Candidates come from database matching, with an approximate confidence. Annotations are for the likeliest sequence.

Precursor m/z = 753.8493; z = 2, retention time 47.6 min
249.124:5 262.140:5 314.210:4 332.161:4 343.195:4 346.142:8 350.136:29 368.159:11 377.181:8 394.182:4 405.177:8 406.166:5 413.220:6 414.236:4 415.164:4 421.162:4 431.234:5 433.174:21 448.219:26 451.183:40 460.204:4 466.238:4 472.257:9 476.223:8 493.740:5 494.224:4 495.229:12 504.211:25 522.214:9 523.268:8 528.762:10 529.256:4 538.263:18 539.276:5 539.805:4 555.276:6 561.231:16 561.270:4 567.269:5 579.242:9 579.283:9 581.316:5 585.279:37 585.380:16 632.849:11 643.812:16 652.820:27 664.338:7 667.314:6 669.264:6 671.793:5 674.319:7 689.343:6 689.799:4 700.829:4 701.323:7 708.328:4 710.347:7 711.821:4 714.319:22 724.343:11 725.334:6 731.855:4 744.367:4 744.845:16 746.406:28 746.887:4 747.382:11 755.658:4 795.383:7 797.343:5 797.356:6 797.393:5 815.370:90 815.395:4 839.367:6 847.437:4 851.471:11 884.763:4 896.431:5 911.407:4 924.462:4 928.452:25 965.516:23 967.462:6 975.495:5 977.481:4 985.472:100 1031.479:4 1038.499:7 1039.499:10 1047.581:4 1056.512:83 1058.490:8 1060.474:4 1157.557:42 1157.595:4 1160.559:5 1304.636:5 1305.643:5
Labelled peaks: [(262.140, "y2"), (448.219, "y3"), (585.279, "y4"), (714.319, "y5"), (815.370, "y6"), (928.452, "y7"), (985.472, "y8"), (1056.512, "y9"), (528.762, "y9^2"), (1157.557, "y10"), (579.283, "y10^2"), (1304.636, "y11"), (652.820, "y11^2"), (350.136, "b3"), (451.183, "b4"), (522.214, "b5"), (579.242, "b6"), (567.269, "y4-H2O"), (797.356, "y6-H2O"), (967.462, "y8-H2O"), (1038.499, "y9-H2O"), (1039.499, "y9-NH3"), (643.812, "y11-H2O^2"), (701.323, "y12-H2O^2"), (433.174, "b4-H2O"), (504.211, "b5-H2O"), (561.231, "b6-H2O"), (674.319, "b7-H2O"), (671.793, "b12-H2O^2"), (494.224, "a5"), (744.845, "parent-H2O^2"), (249.124, "FT internal"), (368.159, "TEH internal"), (377.181, "FTAG internal"), (1305.643, "y11 isotope")]
Top candidate: SDFTAGITEHWDK - 99%
Molecular formula: C67H95N17O23
Calculated monoisotopic mass: 1505.6787 Da
Explained intensity: 64%
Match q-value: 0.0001
Precursor neutral mass: 1505.684 Da
Order taken from the database: S1-D2, D12-K13

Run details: The sample analysed here came from Adineta vaga. Sample conditions: material: whole animal soluble protein extract. The enzyme used for digestion was trypsin. Acquisition was done on timsTOF Pro.